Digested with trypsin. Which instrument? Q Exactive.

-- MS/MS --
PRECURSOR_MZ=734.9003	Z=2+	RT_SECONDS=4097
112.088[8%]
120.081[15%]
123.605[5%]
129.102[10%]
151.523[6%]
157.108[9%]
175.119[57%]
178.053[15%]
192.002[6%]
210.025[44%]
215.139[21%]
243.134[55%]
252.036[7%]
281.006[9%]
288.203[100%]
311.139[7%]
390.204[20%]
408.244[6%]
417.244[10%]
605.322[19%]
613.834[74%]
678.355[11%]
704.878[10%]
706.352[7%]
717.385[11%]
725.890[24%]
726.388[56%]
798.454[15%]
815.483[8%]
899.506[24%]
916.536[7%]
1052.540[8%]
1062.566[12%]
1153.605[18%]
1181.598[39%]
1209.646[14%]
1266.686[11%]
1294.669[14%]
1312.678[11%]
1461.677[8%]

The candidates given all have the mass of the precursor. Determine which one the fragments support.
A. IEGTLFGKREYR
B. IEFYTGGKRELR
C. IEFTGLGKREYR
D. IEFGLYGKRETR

The answer is B, IEFYTGGKRELR. Number of matched b and y ions: 5 for A, 13 for B, 6 for C and 6 for D.

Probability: 99%
Ion assignments:
| m/z | ion |
|---|---|
| 112.088 | imm R-NH3 |
| 120.081 | imm F |
| 157.108 | y_1-H2O |
| 175.119 | y_1 |
| 215.139 | a_2 |
| 243.134 | b_2 |
| 288.203 | y_2 |
| 311.139 | internal FY |
| 390.204 | b_3 |
| 408.244 | y_7++ |
| 417.244 | y_3 |
| 605.322 | y_10-NH3++ |
| 613.834 | y_10++ |
| 678.355 | y_11++ |
| 725.890 | precursor-H2O++ |
| 726.388 | precursor-NH3++ |
| 798.454 | y_7-NH3 |
| 815.483 | y_7 |
| 899.506 | y_8-NH3 |
| 916.536 | y_8 |
| 1052.540 | b_9 |
| 1062.566 | y_9-NH3 |
| 1153.605 | a_10 |
| 1181.598 | b_10 |
| 1209.646 | y_10-NH3 |
| 1266.686 | a_11 |
| 1294.669 | b_11 |